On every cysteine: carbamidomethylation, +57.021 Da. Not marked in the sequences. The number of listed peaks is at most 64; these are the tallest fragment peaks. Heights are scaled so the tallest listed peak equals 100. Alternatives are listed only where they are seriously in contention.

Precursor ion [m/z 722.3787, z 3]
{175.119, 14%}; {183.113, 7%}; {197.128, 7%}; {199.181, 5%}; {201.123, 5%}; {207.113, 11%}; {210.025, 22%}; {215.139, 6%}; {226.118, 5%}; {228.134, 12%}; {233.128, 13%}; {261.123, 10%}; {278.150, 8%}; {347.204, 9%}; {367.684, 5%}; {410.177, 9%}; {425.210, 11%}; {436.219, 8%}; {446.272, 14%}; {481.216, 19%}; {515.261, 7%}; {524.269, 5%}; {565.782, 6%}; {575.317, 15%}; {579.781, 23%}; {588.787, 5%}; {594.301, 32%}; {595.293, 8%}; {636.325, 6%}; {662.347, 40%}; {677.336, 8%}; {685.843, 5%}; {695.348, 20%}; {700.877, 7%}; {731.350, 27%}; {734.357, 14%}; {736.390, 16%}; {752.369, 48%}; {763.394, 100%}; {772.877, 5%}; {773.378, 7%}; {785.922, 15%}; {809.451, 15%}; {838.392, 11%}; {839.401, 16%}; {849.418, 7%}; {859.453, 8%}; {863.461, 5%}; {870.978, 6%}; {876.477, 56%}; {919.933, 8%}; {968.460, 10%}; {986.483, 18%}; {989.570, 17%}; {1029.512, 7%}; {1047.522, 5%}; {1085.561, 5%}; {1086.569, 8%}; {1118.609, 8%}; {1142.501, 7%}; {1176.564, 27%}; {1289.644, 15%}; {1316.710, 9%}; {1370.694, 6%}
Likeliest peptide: [+43.0058]-ASAHAITGPPTELITSEVTAR
P(correct): 99%
Modified residues: carbamylation on the N-terminus
Theoretical neutral mass: 2164.1124 Da
Mass error: +0.9 ppm
Matched intensity: 66%
Taxon: Homo sapiens
Observed mass: 2164.114 Da
Order not fixed by the main ion series: A1-H4, P10-T11, T19-A20
Assigned peaks: y1 (175.12) | y3 (347.20) | y4 (446.27) | y5 (575.32) | y6 (662.35) | y7 (763.39) | y8 (876.48) | y9 (989.57) | y10 (1118.61) | y12 (1316.71) | b4 (410.18) | b5 (481.22) | b6 (594.30) | b7 (695.35) | b8 (752.37) | b9 (849.42) | b9++ (425.21) | b11 (1047.52) | b11++ (524.27) | b12 (1176.56) | b12++ (588.79) | b13 (1289.64) | y8-NH3 (859.45) | b7-H2O (677.34) | b8-H2O (734.36) | b8-H2O++ (367.68) | b11-H2O (1029.51) | b11-H2O++ (515.26) | b12-H2O++ (579.78) | b13-H2O++ (636.33) | internal-VT-H2O (183.11) | internal-IT-H2O (197.13) | internal-VT (201.12) | internal-IT (215.14)

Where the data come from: Derived from Homo sapiens. Sample conditions: material: lung tissue; clinical group: lung adenocarcinoma tumor; method: nanoLC-MS/MS, Q Exactive Plus, data-dependent, label-free. Enzymatic digestion was performed using trypsin. Ions fragmented via HCD.